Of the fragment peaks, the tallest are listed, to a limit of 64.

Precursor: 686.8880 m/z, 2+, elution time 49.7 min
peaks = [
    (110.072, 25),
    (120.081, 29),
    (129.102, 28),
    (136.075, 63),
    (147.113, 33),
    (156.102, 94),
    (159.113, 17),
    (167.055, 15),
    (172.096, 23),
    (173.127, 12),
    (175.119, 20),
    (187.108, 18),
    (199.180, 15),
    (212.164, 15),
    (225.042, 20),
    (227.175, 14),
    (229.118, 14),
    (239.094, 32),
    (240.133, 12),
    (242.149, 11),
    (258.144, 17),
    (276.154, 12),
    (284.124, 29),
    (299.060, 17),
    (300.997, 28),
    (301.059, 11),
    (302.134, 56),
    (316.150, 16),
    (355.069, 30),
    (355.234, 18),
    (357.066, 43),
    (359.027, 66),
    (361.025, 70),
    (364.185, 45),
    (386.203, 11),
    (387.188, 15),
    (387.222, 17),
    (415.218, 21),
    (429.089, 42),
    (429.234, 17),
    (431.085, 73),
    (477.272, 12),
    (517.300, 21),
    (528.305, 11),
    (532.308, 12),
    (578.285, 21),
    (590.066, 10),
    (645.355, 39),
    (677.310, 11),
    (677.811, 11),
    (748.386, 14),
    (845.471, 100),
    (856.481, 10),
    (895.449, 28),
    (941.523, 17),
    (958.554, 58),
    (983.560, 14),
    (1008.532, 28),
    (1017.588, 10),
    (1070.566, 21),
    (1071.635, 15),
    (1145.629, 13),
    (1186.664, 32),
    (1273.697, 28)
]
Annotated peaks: 129.102 (y1-H2O), 147.113 (y1), 159.113 (a2), 187.108 (b2), 258.144 (y2-H2O), 276.154 (y2), 284.124 (b3-H2O), 302.134 (b3), 316.150 (int SDL), 386.203 (y3-H2O), 387.188 (y3-NH3), 387.222 (a4), 415.218 (b4), 429.234 (int SDLL), 517.300 (y4), 528.305 (b5), 645.355 (y5), 845.471 (y6), 856.481 (b7), 941.523 (y7-NH3), 958.554 (y7), 1071.635 (y8), 1186.664 (y9), 1273.697 (y10)
Candidates, best first:
1. VSDLLK(lac)QLQEK 90%
Modifications: lactylation on K6
Elemental formula: C60H105N15O21
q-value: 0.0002
Order not shown by the fragments: L8-Q9

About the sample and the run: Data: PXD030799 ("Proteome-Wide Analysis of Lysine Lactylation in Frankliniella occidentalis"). The biological source of the sample is Frankliniella sp. BIOUG14947-G11. Whole thrips ground in liquid nitrogen, urea lysis, TCA precipitation, trypsin digestion, anti-L-lactyllysine antibody immunoaffinity enrichment; nanoLC reversed-phase C18, 60 min gradient, Orbitrap data-dependent MS/MS (HCD). Digestion protease: trypsin. Instrument: Q Exactive HF, HCD.